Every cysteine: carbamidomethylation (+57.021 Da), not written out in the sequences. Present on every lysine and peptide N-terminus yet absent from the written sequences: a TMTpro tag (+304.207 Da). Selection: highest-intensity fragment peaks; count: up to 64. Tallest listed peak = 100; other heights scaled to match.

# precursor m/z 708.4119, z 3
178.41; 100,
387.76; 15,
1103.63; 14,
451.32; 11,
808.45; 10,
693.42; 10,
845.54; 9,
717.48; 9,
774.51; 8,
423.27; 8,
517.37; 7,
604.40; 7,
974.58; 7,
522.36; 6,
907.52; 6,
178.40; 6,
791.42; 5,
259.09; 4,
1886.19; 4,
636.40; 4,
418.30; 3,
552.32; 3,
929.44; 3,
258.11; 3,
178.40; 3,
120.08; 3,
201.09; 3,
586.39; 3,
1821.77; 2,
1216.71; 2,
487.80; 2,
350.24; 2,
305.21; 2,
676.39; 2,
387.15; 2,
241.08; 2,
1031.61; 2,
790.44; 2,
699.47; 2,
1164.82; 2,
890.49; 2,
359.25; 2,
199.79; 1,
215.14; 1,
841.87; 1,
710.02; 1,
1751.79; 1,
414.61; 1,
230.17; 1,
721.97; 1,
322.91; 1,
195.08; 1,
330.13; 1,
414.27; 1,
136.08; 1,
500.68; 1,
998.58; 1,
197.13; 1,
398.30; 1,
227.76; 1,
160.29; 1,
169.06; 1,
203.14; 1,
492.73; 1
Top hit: LVSIGAEEIVDGNAK
Reliability: near certain
Chemical formula: C81[13C]14H161N19[15N]4O30
Share of listed intensity explained: 42%
Cleavages seen: 14 of 14
Protein's organism: Homo sapiens
Residues the ladder does not order: none
Fragment annotation:
178.41; 100 n/a,
387.76; 15 n/a,
1103.63; 14 b8,
451.32; 11 y1,
808.45; 10 y5,
693.42; 10 y4,
845.54; 9 b6,
717.48; 9 b4,
774.51; 8 b5,
423.27; 8 n/a,
517.37; 7 b2,
604.40; 7 b3,
974.58; 7 b7,
522.36; 6 y2,
907.52; 6 y6,
178.40; 6 n/a,
791.42; 5 y5-NH3,
259.09; 4 n/a,
1886.19; 4 n/a,
636.40; 4 y3,
418.30; 3 b1,
552.32; 3 n/a,
929.44; 3 n/a,
258.11; 3 internal GAE,
178.40; 3 n/a,
120.08; 3 n/a,
201.09; 3 n/a,
586.39; 3 b3-H2O,
1821.77; 2 n/a,
1216.71; 2 b9,
487.80; 2 n/a,
350.24; 2 n/a,
305.21; 2 tag ion,
676.39; 2 y4-NH3,
387.15; 2 internal GAEE,
241.08; 2 n/a,
1031.61; 2 n/a,
790.44; 2 y5-H2O,
699.47; 2 b4-H2O,
1164.82; 2 n/a,
890.49; 2 y6-NH3,
359.25; 2 n/a,
199.79; 1 n/a,
215.14; 1 n/a,
841.87; 1 n/a,
710.02; 1 n/a,
1751.79; 1 n/a,
414.61; 1 n/a,
230.17; 1 n/a,
721.97; 1 n/a,
322.91; 1 n/a,
195.08; 1 n/a,
330.13; 1 internal AEE,
414.27; 1 n/a,
136.08; 1 n/a,
500.68; 1 n/a,
998.58; 1 n/a,
197.13; 1 n/a,
398.30; 1 n/a,
227.76; 1 n/a,
160.29; 1 n/a,
169.06; 1 n/a,
203.14; 1 n/a,
492.73; 1 n/a

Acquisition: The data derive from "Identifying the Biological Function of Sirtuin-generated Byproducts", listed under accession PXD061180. This one is from Homo sapiens. Sample details: strain: HCT116; material: cell lysate; extract: soluble fraction after 48-58 °C heat gradient; multiplexed treatments: water control, O-acetyl-ADP-ribose, ADP-ribose, nicotinamide, NAD, AMP (1 mM each). The enzyme used for digestion was trypsin. The instrument in this experiment was Orbitrap Fusion Lumos; ions were fragmented by HCD.